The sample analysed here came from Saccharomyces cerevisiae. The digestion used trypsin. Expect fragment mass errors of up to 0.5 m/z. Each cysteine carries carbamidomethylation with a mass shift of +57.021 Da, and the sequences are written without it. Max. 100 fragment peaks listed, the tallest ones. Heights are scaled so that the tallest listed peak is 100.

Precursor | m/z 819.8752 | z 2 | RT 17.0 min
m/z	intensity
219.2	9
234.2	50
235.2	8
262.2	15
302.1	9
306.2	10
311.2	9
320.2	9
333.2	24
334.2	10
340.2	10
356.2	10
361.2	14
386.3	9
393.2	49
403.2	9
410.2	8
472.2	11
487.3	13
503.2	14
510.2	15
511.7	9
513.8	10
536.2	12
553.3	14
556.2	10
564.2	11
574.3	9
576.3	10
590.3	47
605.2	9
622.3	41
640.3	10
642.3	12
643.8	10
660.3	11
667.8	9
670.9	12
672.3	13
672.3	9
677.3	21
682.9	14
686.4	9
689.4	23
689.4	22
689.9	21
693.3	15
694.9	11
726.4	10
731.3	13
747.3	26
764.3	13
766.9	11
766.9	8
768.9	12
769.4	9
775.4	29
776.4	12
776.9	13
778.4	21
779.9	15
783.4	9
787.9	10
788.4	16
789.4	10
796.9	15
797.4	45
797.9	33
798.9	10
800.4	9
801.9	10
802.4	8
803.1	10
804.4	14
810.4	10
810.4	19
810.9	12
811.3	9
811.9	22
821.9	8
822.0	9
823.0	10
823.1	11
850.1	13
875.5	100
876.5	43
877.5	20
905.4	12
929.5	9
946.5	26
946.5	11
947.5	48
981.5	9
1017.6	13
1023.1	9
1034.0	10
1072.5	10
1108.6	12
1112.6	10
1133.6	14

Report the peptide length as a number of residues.
16 residues long.

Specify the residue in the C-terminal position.
It is lysine (K).

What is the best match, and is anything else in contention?
NFMNDAAADVSAVDAK [very strong]

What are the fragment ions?
* 234.2 = a2
* 262.2 = b2
* 333.2 = y3
* 393.2 = b3
* 503.2 = y5
* 590.3 = y6
* 605.2 = b5-NH3
* 622.3 = b5
* 689.4 = y7
* 693.3 = b6
* 747.3 = b7-NH3
* 764.3 = b7
* 804.4 = y8
* 810.9 = precursor-H2O²⁺
* 875.5 = y9
* 876.5 = y9 isotope
* 929.5 = y10-NH3
* 946.5 = y10
* 1017.6 = y11

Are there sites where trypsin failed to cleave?
The peptide contains none.